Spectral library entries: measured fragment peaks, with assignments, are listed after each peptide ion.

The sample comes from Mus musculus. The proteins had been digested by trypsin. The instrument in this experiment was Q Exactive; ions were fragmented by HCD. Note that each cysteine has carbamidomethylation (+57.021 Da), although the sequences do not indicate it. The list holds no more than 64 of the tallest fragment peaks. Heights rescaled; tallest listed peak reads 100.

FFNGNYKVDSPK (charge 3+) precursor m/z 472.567
[
147.11|20 y1
175.12|16
197.99|13
244.16|30 y2
255.14|20
267.15|96 a2
331.20|60 y3
353.77|14
378.04|13
454.80|16
504.26|58 y9++
545.29|61 y5
552.77|22 y10-NH3++
561.28|100 y10++
634.81|28 y11++
673.38|32 y6
827.70|17
951.80|15
1007.51|22 y9
]
Chance of being right: 99%